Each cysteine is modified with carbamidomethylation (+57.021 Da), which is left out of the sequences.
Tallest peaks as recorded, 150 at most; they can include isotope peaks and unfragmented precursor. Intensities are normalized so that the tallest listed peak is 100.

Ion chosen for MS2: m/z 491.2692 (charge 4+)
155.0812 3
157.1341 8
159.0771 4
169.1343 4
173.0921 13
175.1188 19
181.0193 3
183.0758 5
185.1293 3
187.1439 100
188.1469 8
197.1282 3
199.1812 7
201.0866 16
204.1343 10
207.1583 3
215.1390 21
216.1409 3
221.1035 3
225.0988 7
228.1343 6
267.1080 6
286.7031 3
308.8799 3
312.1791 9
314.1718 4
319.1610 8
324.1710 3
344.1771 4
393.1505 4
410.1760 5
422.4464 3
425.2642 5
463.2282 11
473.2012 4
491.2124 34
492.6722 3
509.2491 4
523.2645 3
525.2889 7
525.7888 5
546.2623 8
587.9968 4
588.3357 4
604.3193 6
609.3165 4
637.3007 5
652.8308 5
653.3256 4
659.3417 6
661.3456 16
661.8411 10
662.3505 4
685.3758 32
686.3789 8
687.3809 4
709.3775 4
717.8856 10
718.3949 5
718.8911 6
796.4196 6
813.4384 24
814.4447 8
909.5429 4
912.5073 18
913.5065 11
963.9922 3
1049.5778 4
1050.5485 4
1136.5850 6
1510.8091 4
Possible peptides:
#1 TLEALLNASHVQPYLHR (firm)
PTMs: none | Calculated mass: 1961.0483 Da | Error: -0.3 ppm | Share of listed intensity explained: 71% | Bonds covered: 14 of 16 | Protein match: Fused heptose 7-phosphate kinase heptose 1-phosphate adenyltransferase (rfaE, Q1LQG3) | Species: Cupriavidus metallidurans | Measured neutral mass: 1961.048 Da | Stretches of unproven order: T1-L2, A4-L5
Matched peaks:
ion	m/z
int(AL-CO)	157.1341
int(AS)	159.0771
int(EA-CO)	173.0921
y1	175.1188
int(EA-H2O)	183.0758
int(AL)	185.1293
a2	187.1439
a2 M+1	188.1469
b2-H2O	197.1282
int(EA)	201.0866
b2	215.1390
b2 M+1	216.1409
int(SH)	225.0988
int(LN)	228.1343
y2	312.1791
int(LEA)	314.1718
b3	344.1771
int(NASH)	410.1760
y3	425.2642
y8++	525.2889
y8++ M+1	525.7888
y4	588.3357
y10++	604.3193
y11-NH3++	652.8308
y11++	661.3456
y11++ M+1	661.8411
y5	685.3758
y5 M+1	686.3789
y5 M+2	687.3809
y12-NH3++	709.3775
y12++	717.8856
y6-NH3	796.4196
y6	813.4384
y6 M+1	814.4447
y7	912.5073
y7 M+1	913.5065
y8	1049.5778
b10	1050.5485
y9	1136.5850

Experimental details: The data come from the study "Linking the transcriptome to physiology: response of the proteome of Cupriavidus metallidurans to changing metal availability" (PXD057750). Source species: Cupriavidus metallidurans CH34. Sample details: medium: Tris-buffered mineral salt medium with sodium gluconate. Proteolytic enzyme: trypsin. Spectra were recorded on Orbitrap Exploris 480 using HCD fragmentation.